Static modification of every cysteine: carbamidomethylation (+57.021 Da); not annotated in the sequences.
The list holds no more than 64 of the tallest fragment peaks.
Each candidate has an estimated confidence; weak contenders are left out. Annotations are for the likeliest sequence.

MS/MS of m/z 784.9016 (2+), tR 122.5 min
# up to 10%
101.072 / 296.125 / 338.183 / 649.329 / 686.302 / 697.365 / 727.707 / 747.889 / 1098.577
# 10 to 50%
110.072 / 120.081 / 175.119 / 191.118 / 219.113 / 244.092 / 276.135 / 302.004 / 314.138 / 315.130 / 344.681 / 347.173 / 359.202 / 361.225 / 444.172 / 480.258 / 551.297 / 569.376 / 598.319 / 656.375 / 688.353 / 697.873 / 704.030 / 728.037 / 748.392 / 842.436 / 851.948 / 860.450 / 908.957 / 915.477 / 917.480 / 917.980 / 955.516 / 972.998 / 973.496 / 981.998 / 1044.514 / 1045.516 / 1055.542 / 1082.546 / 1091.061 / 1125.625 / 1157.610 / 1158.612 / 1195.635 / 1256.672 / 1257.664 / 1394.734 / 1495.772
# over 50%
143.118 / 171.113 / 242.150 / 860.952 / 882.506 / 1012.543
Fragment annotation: 175.119 y1 +R, 359.202 y3 +PS, 656.375 y6 +PSL, 842.436 y8 +GE, 955.516 y9 +I, 1012.543 y10 +G, 1125.625 y11 +I, 315.130 b3 +AEN, 444.172 b4 +E
Putative peptide: AENEIGIGEPSLPSR
Assignment confidence: confident
Also possible: nothing close
Modified residues: none
Formula: C66H109N19O25
Mass error: +2.8 ppm
Intensity explained: 15%
Cleavages seen: 8 of 14
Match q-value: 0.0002
Protein: Titin (TTN, Q8WZ42)
Protein positions: 19399-19413

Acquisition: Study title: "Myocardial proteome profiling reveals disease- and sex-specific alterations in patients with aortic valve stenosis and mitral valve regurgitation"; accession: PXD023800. In terms of species, the sample is from Homo sapiens. The sample: run type: pooled QC; method: Q Exactive HF-X, label-free data-dependent acquisition, unfractionated. The digestion used trypsin. Note that fragmentation was by HCD.